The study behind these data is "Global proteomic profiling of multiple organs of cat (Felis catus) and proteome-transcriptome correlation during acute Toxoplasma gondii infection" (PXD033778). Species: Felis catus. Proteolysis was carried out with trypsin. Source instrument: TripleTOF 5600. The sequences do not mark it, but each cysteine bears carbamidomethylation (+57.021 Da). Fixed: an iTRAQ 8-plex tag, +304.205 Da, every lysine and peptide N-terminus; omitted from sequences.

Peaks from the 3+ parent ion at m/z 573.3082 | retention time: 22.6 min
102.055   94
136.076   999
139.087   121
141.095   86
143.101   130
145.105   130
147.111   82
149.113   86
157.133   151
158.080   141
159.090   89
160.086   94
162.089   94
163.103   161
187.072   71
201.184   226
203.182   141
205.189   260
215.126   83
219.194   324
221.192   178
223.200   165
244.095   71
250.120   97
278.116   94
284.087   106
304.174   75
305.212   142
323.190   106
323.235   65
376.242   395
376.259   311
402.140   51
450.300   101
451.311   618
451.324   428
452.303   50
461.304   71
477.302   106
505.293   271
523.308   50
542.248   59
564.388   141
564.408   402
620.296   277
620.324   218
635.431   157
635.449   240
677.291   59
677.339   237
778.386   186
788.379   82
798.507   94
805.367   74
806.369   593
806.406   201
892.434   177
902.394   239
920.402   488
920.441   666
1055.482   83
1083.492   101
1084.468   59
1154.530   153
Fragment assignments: {"451.324": "y1", "564.408": "y2", "635.431": "y3", "798.507": "y4", "376.242": "b1", "505.293": "b2", "620.324": "b3", "677.339": "b4", "806.369": "b5", "920.441": "b6", "1083.492": "b7", "1154.530": "b8", "788.379": "b5-18", "477.302": "a2", "778.386": "a5", "892.434": "a6", "187.072": "int. GE", "244.095": "int. EN", "250.120": "int. NY-28", "278.116": "int. NY", "102.055": "imm E", "136.076": "imm Y", "305.212": "cleaved tag"}
Plausible peptides:
1) AEDGENYAIK (confidence 0.99)
Modified residues: only the fixed ones | Calculated mass: 1716.9144 Da | Precursor mass error: -6.8 ppm | Cleavages seen: 9 of 9 | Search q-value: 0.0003 | Protein: Tubulin-specific chaperone A (TBCA, A0ABI7YUD5) | Organism: Felis catus